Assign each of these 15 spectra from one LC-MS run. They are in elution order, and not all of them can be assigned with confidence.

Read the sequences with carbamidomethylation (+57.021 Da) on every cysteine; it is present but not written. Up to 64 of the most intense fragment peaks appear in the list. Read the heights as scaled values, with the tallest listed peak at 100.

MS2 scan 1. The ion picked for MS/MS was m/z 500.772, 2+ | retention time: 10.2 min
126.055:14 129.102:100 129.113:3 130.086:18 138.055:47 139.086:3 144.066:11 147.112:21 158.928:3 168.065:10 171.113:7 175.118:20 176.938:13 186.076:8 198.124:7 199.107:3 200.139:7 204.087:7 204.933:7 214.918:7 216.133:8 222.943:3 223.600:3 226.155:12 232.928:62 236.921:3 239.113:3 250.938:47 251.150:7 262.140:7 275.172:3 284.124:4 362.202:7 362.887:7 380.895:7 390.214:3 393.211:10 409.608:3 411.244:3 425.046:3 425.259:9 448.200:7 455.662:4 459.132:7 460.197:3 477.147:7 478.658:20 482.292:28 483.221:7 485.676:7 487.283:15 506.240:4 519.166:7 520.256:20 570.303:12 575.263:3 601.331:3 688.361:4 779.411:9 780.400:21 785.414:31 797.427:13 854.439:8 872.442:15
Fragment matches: y1 +K = 147.112, y2 +D = 262.140, y4 +PK = 487.283, y5 +N = 601.331, y6 +S = 688.361, y7 +P = 785.414, y7²⁺ = 393.211, y8 +S = 872.442, b2 +KS = 216.133, b8 = 854.439, y1-H2O = 129.102, y1-NH3 = 130.086, b2-H2O = 198.124, b2-NH3 = 199.107
Likeliest peptide: KSPSNPKDK
Conf.: very strong
Intensity explained: 32%
Bond coverage: 7 of 8

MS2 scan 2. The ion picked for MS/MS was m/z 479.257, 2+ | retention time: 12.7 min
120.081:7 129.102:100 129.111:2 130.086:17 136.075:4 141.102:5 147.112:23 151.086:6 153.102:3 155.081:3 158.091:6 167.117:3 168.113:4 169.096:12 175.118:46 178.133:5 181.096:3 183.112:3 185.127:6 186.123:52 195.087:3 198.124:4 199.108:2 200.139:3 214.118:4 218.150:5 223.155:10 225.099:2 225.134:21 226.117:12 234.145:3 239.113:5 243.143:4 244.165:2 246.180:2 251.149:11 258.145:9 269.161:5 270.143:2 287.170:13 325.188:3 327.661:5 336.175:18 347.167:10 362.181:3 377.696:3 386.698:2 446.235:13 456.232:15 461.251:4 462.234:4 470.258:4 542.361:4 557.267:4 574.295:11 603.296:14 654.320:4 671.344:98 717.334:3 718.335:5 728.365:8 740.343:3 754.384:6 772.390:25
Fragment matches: y1 +R = 175.118, y3 +GD = 347.167, y4 +V = 446.235, y5 +Q = 574.295, y6 +P = 671.344, y6²⁺ = 336.175, y7 +T = 772.390, y7²⁺ = 386.698, b2 +GK = 186.123, b3 +T = 287.170, y1-NH3 = 158.091, y5-NH3 = 557.267, y6-NH3 = 654.320, y6-NH3²⁺ = 327.661, y7-H2O = 754.384, y7-H2O²⁺ = 377.696, b2-H2O = 168.113, b2-NH3 = 169.096, b3-H2O = 269.161, b3-NH3 = 270.143, prec-H2O²⁺ = 470.258, int. TP-H2O = 181.096, int. PQ-CO = 198.124, int. TP = 199.108, int. PQ = 226.117, int. PQV = 325.188
Likeliest peptide: GKTPQVGDR
Conf.: very strong
Intensity explained: 52%
Bond coverage: 6 of 8

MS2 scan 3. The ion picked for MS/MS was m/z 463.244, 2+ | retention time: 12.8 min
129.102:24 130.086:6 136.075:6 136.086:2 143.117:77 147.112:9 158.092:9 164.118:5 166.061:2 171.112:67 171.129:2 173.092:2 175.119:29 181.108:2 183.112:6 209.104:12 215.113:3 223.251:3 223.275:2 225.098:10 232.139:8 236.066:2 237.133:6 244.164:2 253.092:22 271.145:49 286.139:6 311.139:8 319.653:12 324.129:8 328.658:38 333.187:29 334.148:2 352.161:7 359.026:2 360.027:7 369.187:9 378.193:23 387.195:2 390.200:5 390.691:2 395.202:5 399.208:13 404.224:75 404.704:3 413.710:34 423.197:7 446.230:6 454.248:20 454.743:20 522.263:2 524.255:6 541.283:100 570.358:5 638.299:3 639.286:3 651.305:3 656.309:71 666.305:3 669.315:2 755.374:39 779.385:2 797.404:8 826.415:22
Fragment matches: y1 +R = 175.119, y2 +G = 232.139, y3 +T = 333.187, y4 +A = 404.224, y5 +H = 541.283, y5²⁺ = 271.145, y6 +D = 656.309, y6²⁺ = 328.658, y7 +V = 755.374, y7²⁺ = 378.193, y8 +A = 826.415, y8²⁺ = 413.710, b2 +VA = 171.112, b5 +VDH = 522.263, y1-NH3 = 158.092, y2-NH3 = 215.113, y4-NH3 = 387.195, y5-NH3 = 524.255, y6-H2O = 638.299, y6-NH3 = 639.286, y6-H2O²⁺ = 319.653, y7-H2O²⁺ = 369.187, y8-H2O²⁺ = 404.704, a2 = 143.117, int. AT = 173.092, int. HA-CO = 181.108, int. HA = 209.104, int. DH-CO = 225.098, int. DH = 253.092, int. AVD = 286.139, int. DHA = 324.129, int. VDH = 352.161, int. AVDH = 423.197
Likeliest peptide: VAVDHATGR
Conf.: very strong
Intensity explained: 81%
Bond coverage: 8 of 8

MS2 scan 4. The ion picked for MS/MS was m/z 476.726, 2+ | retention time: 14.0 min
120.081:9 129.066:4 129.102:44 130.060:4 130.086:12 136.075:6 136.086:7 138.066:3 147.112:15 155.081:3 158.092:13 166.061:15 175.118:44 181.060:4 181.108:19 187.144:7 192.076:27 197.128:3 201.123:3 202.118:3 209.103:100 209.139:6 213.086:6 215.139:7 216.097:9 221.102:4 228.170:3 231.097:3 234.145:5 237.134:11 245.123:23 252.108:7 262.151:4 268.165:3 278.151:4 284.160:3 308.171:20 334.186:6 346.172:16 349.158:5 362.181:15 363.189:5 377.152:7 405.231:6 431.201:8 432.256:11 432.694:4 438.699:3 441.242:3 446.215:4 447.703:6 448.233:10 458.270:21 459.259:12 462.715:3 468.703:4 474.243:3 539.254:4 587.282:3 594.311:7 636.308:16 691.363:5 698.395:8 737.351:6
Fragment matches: y1 +R = 175.118, y4 +YSN = 539.254, y5 +P = 636.308, y6 +T = 737.351, b2 +SQ = 216.097, y1-NH3 = 158.092, imm(Y) = 136.075
Likeliest peptide: SQTPYSNR
Conf.: moderate

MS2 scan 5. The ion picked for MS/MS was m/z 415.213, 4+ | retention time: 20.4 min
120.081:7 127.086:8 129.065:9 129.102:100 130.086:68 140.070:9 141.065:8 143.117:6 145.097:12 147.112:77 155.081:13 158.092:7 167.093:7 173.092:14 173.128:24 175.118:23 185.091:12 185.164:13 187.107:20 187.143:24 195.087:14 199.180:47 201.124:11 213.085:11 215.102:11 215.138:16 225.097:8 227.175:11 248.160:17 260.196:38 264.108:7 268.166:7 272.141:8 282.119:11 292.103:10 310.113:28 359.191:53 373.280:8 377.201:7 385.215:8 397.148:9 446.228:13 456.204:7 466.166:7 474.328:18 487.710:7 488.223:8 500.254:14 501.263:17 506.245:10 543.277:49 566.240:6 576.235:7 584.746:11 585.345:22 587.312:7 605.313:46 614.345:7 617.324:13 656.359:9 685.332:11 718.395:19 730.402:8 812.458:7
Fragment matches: y1 +K = 147.112, y2 +L = 260.196, y3 +L = 373.280, y3²⁺ = 187.143, y4 +T = 474.328, b2 +VD = 215.102, y1-H2O = 129.102, y1-NH3 = 130.086, a2 = 187.107, int. GHS-H2O = 264.108, int. GHS = 282.119, int. DGH = 310.113, int. DGHS = 397.148
Likeliest peptide: VDGHSSKEDTQTLLK
Conf.: strong
Intensity explained: 37%
Bond coverage: 5 of 14

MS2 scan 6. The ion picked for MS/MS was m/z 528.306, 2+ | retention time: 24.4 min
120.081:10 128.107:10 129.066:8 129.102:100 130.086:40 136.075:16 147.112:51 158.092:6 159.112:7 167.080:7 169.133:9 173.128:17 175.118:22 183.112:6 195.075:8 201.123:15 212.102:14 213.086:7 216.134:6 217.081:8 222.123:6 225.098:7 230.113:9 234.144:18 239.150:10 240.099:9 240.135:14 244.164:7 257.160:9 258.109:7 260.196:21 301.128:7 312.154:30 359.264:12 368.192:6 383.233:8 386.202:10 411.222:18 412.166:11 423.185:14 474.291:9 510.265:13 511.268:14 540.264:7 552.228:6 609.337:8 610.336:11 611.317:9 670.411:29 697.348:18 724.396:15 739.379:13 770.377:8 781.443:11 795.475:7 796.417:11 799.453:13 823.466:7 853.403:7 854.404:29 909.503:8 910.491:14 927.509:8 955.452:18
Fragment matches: y1 +K = 147.112, y2 +L = 260.196, y3 +V = 359.264, y4 +D = 474.291, y6 +PV = 670.411, y7 +E = 799.453, y8 +Q = 927.509, b2 +KQ = 257.160, b3 +E = 386.202, b6 +PVD = 697.348, b7 +V = 796.417, b8 +L = 909.503, y1-H2O = 129.102, y1-NH3 = 130.086, y7-H2O = 781.443, y8-NH3 = 910.491, b2-H2O = 239.150, b2-NH3 = 240.135, b3-H2O = 368.192, int. PVD = 312.154, int. PVDV = 411.222
Likeliest peptide: KQEPVDVLK
Conf.: very strong
Intensity explained: 50%
Bond coverage: 7 of 8

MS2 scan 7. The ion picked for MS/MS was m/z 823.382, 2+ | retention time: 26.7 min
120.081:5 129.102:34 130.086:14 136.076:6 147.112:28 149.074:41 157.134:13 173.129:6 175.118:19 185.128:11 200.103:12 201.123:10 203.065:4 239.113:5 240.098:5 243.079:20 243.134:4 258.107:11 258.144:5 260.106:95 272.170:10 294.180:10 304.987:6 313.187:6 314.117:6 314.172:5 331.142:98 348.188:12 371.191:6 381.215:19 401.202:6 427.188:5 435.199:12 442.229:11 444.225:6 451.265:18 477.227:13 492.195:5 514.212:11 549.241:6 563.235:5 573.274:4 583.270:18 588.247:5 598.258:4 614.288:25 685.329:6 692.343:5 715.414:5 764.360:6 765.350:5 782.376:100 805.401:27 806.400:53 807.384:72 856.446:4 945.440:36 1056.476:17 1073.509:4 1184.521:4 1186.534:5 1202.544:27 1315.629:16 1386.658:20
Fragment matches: y1 +K = 147.112, y3 +NS = 348.188, y4 +E = 477.227, y5 +H = 614.288, y6 +A = 685.329, y7 +P = 782.376, y8 +Y = 945.440, y9 +Q = 1073.509, y10 +E = 1202.544, y11 +L = 1315.629, y12 +A = 1386.658, b2 +MQ = 260.106, b3 +A = 331.142, b4 +L = 444.225, b5 +E = 573.274, y1-H2O = 129.102, y1-NH3 = 130.086, y7-H2O = 764.360, y7-NH3 = 765.350, y9-NH3 = 1056.476, y10-H2O = 1184.521, b2-NH3 = 243.079, b3-NH3 = 314.117, int. AL-CO = 157.134, int. AL = 185.128, int. QA = 200.103, int. EQ-H2O = 240.098, int. LE = 243.134, int. EQ = 258.107, int. QAL = 313.187, int. ALE = 314.172, int. LEQ = 371.191, int. PAHE = 435.199, int. QALE = 442.229, int. PAHEN = 549.241, imm(Y) = 136.076
Likeliest peptide: MQALEQYPAHENSK
Conf.: very strong
Intensity explained: 65%
Bond coverage: 11 of 13

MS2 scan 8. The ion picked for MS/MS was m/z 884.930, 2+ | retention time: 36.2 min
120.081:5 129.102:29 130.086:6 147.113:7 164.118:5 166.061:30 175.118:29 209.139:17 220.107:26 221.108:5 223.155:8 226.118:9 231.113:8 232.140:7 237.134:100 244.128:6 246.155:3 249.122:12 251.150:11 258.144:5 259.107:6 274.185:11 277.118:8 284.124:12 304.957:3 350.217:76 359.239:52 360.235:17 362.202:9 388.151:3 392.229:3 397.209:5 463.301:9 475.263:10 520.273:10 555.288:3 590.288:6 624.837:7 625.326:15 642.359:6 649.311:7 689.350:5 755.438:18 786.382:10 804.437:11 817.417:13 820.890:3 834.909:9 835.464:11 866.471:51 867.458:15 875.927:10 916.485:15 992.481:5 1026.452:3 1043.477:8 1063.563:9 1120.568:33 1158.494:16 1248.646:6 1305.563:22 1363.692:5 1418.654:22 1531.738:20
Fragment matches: y1 +K = 147.113, y3 +GR = 360.235, y4 +D = 475.263, y5 +D = 590.288, y6 +V = 689.350, y7 +Q = 817.417, y8 +V = 916.485, y9 +F = 1063.563, y10 +G = 1120.568, y11²⁺ +K = 624.837, y12 +D = 1363.692, b2 +EF = 277.118, y1-H2O = 129.102, y1-NH3 = 130.086, b2-H2O = 259.107, b3-H2O = 388.151, a2 = 249.122, prec-H2O²⁺ = 875.927, imm(F) = 120.081
Likeliest peptide: EFEDKGFVQVDDGRK
Conf.: strong
Intensity explained: 22%
Bond coverage: 12 of 14
Probable co-eluting peptide: VHLLFDQEHESASQK [z=2] - b2 = 237.134, b3 = 350.217, y3 = 362.202, b4 = 463.301, y5 = 520.273, y6 = 649.311, y9 = 1043.477, y10 = 1158.494, y11 = 1305.563, y12 = 1418.654, y13 = 1531.738

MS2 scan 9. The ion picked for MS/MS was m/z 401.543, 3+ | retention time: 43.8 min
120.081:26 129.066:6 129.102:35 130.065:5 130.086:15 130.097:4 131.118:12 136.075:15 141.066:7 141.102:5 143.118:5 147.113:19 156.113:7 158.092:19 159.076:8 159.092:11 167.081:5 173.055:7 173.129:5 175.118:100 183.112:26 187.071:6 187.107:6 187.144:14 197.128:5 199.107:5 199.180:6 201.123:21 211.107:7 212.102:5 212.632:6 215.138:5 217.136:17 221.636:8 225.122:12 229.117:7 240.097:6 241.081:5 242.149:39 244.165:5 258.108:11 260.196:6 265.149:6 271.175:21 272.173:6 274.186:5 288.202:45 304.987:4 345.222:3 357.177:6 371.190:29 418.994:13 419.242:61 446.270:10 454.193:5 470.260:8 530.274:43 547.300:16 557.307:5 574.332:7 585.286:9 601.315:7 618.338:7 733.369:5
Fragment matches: y1 +R = 175.118, y2 +L = 288.202, y3 +M = 419.242, y4 +Q = 547.300, y5 +A = 618.338, y6 +D = 733.369, b2 +IQ = 242.149, b3 +E = 371.190, b4 +V = 470.260, b5 +D = 585.286, y1-NH3 = 158.092, y2-NH3 = 271.175, y4-NH3 = 530.274, y5-NH3 = 601.315, b2-NH3 = 225.122, int. DA-CO = 159.076, int. DA = 187.071, int. EV-CO = 201.123, int. EV-H2O = 211.107, int. EV = 229.117, int. QE-H2O = 240.097, int. QE = 258.108, int. QEV = 357.177
Likeliest peptide: IQEVDAQMLR
Conf.: very strong
Intensity explained: 57%
Bond coverage: 8 of 9

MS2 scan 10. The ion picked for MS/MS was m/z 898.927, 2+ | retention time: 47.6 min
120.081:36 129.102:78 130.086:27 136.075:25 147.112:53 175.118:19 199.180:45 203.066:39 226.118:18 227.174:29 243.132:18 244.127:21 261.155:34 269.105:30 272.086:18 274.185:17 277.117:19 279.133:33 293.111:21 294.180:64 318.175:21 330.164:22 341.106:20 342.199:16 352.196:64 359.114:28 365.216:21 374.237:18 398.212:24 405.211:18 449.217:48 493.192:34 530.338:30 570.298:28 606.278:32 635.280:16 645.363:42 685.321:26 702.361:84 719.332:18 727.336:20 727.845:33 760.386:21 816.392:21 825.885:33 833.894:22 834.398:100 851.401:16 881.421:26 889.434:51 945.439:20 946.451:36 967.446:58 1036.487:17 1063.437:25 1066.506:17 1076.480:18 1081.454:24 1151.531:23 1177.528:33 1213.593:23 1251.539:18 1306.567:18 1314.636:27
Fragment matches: y1 +K = 147.112, y4 +GGH = 398.212, y9 = 967.446, y10 +V = 1066.506, y11 +F = 1213.593, y12 +T = 1314.636, b3 +TIH = 352.196, b15²⁺ = 825.885, y1-H2O = 129.102, y1-NH3 = 130.086, imm(F) = 120.081
Likeliest peptide: TIHMTFVPDEEVGGHK
Conf.: strong
Intensity explained: 23%
Bond coverage: 7 of 15

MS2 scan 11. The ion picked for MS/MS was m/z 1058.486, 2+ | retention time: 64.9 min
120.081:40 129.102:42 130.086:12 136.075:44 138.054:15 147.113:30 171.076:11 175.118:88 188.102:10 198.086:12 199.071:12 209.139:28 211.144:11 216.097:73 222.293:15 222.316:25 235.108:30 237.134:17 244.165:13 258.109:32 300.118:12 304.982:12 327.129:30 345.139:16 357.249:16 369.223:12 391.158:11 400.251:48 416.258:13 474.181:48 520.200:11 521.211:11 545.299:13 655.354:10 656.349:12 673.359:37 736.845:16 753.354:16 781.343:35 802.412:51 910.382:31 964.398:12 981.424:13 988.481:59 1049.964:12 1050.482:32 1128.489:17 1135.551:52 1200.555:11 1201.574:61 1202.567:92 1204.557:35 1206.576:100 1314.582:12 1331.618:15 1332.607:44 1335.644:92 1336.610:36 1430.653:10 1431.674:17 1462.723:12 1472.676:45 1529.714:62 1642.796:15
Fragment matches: y1 +R = 175.118, y3 +LQ = 416.258, y4 +E = 545.299, y5 +Q = 673.359, y6 +E = 802.412, y7 +W = 988.481, y8 +F = 1135.551, y9 +A = 1206.576, y10 +E = 1335.644, y11 +H = 1472.676, y11²⁺ = 736.845, y12 +G = 1529.714, y13 +L = 1642.796, b2 +NT = 216.097, b3 +E = 345.139, b4 +E = 474.181, b7 +LGH = 781.343, b8 +E = 910.382, b9 +A = 981.424, b10 +F = 1128.489, b11 +W = 1314.582, y5-H2O = 655.354, b2-H2O = 198.086, b2-NH3 = 199.071, b3-H2O = 327.129, b9-NH3 = 964.398, a2 = 188.102, a7 = 753.354, prec-NH3²⁺ = 1049.964, int. EQ = 258.109, imm(F) = 120.081
Likeliest peptide: NTEELGHEAFWEQELQR
Conf.: very strong
Intensity explained: 57%
Bond coverage: 14 of 16

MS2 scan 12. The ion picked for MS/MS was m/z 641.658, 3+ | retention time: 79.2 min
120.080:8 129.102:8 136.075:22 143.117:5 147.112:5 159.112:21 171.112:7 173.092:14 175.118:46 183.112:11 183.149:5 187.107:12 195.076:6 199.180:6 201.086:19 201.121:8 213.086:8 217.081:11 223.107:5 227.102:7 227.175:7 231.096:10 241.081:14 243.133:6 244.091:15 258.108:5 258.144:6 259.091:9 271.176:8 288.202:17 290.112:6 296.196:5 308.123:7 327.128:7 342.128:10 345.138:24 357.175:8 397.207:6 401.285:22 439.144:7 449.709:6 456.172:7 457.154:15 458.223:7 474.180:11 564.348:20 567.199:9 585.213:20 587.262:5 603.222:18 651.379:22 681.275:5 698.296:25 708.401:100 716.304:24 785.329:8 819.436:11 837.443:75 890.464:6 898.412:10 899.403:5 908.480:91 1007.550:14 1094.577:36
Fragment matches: y1 +R = 175.118, y2 +I = 288.202, y3 +L = 401.285, y4 +Y = 564.348, y5 +S = 651.379, y6 +G = 708.401, y7 +E = 837.443, y8 +A = 908.480, y9 +V = 1007.550, y10 +S = 1094.577, b2 +EE = 259.091, b5 +TDQ = 603.222, b6 +L = 716.304, y2-NH3 = 271.176, y7-H2O = 819.436, y8-H2O = 890.464, b2-H2O = 241.081, b3-H2O = 342.128, b4-H2O = 457.154, b5-H2O = 585.213, b6-H2O = 698.296, b8-H2O = 898.412, b8-NH3 = 899.403, a2 = 231.096, int. VA-CO = 143.117, int. SV-CO = 159.112, int. VA = 171.112, int. AE-CO = 173.092, int. LS-H2O = 183.112, int. SV = 187.107, int. LL-CO = 199.180, int. AE = 201.086, int. LS = 201.121, int. TD = 217.081, int. LL = 227.175, int. DQ = 244.091, int. AEG = 258.108, int. SVA = 258.144, int. GSY-H2O = 290.112, int. GSY = 308.123, int. TDQ-H2O = 327.128, int. TDQ = 345.138, int. DQL = 357.175, int. TDQL = 458.223, int. ETDQ = 474.180, imm(Y) = 136.075
Likeliest peptide: EETDQLLSVAEGSYLIR
Conf.: very strong
Intensity explained: 88%
Bond coverage: 13 of 16

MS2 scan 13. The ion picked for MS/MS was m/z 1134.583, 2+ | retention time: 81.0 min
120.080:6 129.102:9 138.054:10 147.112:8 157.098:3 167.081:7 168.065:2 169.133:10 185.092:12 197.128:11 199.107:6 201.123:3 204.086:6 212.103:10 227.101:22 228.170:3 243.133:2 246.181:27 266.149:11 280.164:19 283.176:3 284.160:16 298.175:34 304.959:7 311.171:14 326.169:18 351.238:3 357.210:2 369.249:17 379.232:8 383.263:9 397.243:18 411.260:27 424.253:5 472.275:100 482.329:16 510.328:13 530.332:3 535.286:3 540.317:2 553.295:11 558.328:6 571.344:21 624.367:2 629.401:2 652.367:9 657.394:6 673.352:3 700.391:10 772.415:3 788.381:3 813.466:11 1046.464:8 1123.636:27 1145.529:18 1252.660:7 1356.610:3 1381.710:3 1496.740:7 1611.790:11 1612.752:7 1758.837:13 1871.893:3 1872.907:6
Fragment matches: y1 +K = 147.112, y2 +V = 246.181, y4 +PE = 472.275, y5 +V = 571.344, y6 +E = 700.391, y7 +L = 813.466, y10 +PNV = 1123.636, y11 +E = 1252.660, y12 +E = 1381.710, y13 +D = 1496.740, y14 +D = 1611.790, y15 +F = 1758.837, b2 +VP = 197.128, b3 +S = 284.160, b4 +L = 397.243, b5 +L = 510.328, b6 +F = 657.394, b7 +D = 772.415, b10 +DEE = 1145.529, b12 +PN = 1356.610, y1-H2O = 129.102, y2-H2O = 228.170, y3-H2O = 357.210, b3-H2O = 266.149, b4-H2O = 379.232, a2 = 169.133, a4 = 369.249, a5 = 482.329, a6 = 629.401, int. PS-CO = 157.098, int. PS-H2O = 167.081, int. PS = 185.092, int. EP-CO = 199.107, int. SL = 201.123, int. PN = 212.103, int. EP = 227.101, int. LE = 243.133, int. PSL-H2O = 280.164, int. PSL = 298.175, int. PNV = 311.171, int. EVP = 326.169, int. PSLL = 411.260, int. PNVL = 424.253, int. PNVLE = 553.295, int. PSLLF = 558.328, int. PNVLEV = 652.367, int. PSLLFD = 673.352, imm(F) = 120.080
Likeliest peptide: VPSLLFDDEEPNVLEVPEVK
Conf.: very strong
Intensity explained: 89%
Bond coverage: 16 of 19

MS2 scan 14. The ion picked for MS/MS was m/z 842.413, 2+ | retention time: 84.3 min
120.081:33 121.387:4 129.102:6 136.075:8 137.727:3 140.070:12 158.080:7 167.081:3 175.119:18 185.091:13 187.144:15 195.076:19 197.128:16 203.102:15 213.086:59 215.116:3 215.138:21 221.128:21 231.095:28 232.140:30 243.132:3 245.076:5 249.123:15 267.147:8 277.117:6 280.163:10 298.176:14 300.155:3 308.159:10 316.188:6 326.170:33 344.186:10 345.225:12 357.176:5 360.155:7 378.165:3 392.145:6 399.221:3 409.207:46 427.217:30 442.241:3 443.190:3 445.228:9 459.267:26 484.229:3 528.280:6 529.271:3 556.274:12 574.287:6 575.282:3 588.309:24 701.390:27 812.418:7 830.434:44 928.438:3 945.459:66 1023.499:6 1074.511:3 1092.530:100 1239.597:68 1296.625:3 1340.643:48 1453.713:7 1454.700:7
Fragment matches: y1 +R = 175.119, y2 +G = 232.140, y3 +I = 345.225, y4 +N = 459.267, y5 +E = 588.309, y6 +L = 701.390, y7 +E = 830.434, y8 +D = 945.459, y9 +F = 1092.530, y10 +F = 1239.597, y11 +T = 1340.643, y12 +L = 1453.713, b2 +ET = 231.095, b4 +LT = 445.228, y2-NH3 = 215.116, y4-NH3 = 442.241, y7-H2O = 812.418, y8-NH3 = 928.438, y9-H2O = 1074.511, b2-H2O = 213.086, b3-H2O = 326.170, b4-H2O = 427.217, b5-H2O = 574.287, a2 = 203.102, a3 = 316.188, int. TL-CO = 187.144, int. TL-H2O = 197.128, int. TL = 215.138, int. TF-CO = 221.128, int. EL = 243.132, int. DE = 245.076, int. TF = 249.123, int. LEN = 357.176, int. FDE = 392.145, imm(F) = 120.081
Likeliest peptide: ETLTFFDELENIGR
Conf.: very strong
Intensity explained: 77%
Bond coverage: 12 of 13

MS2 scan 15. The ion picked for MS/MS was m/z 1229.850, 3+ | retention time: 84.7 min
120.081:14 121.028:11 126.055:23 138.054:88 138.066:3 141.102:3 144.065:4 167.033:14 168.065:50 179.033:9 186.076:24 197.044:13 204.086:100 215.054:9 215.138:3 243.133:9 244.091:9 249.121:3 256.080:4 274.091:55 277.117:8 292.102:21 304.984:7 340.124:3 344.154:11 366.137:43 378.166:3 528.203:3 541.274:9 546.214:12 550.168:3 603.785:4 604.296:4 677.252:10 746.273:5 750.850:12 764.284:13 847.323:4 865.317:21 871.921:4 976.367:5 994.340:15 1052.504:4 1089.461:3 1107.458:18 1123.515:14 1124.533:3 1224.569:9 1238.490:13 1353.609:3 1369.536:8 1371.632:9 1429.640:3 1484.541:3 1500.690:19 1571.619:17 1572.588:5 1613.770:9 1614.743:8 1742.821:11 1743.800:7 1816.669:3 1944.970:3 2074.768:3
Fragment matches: y3 +HST = 344.154, y5 +SD = 546.214, y6 +M = 677.252, y7 +S = 764.284, y10 +LET = 1107.458, y11 +M = 1238.490, y12 +M = 1369.536, y13 +D = 1484.541, y14 +S = 1571.619, y18 = 2074.768, b5 = 541.274, b11 = 1224.569, b12 +F = 1371.632, b13 +E = 1500.690, b13²⁺ = 750.850, b14 +I = 1613.770, b15 +E = 1742.821, b15²⁺ = 871.921, y5-H2O = 528.203, y7-H2O = 746.273, y8-H2O = 847.323, y9-H2O = 976.367, y10-H2O = 1089.461, b11-H2O²⁺ = 603.785, a2 = 141.102, int. SDH = 340.124, int. ETF = 378.166, imm(F) = 120.081
Likeliest peptide: APESRPNLEETFEIEMNESDMMLETSMSDHST
Conf.: strong
Intensity explained: 28%
Bond coverage: 15 of 31

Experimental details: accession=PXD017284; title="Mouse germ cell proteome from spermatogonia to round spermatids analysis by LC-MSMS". The biological source of the sample is Mus musculus. Conditions of this sample: material: male germ cells; fraction: fraction 1. Proteolytic enzyme: trypsin. Instrument and fragmentation method: Q Exactive HF, HCD.